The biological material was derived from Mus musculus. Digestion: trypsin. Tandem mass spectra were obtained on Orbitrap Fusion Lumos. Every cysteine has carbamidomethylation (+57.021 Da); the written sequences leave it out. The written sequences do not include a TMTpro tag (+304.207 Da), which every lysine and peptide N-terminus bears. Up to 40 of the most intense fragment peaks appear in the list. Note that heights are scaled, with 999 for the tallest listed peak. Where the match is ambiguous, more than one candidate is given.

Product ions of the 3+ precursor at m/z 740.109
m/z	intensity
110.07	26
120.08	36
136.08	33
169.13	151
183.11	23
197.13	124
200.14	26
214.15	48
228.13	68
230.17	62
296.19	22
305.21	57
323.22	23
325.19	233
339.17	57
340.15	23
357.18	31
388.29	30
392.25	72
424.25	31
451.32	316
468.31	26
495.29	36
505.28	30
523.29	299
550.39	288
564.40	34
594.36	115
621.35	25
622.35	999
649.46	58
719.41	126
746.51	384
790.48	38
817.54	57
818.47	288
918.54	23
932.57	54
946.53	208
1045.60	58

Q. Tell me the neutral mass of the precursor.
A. It comes to 2217.305 Da, via (m/z − 1.00728) × 3.

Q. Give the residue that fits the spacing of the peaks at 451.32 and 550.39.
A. Here the gap is 99.07, a match for valine (V) with its residue mass of 99.07.

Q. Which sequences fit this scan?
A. SMVPVQVQLDAPVVK
Confidence in the match: 99%

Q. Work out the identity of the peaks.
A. 169.13: VP-CO internal, 197.13: VP internal, 200.14: VQ-CO internal, 228.13: VQ internal, 305.21: cleaved tag, 325.19: PVQ internal, 357.18: QLD internal, 392.25: b1, 424.25: VPVQ internal, 451.32: y1, 495.29: a2, 505.28: b2-H2O, 523.29: b2, 550.39: y2, 594.36: a3, 622.35: b3, 649.46: y3, 719.41: b4, 746.51: y4, 790.48: a5, 817.54: y5, 818.47: b5, 918.54: a6, 932.57: y6, 946.53: b6, 1045.60: b7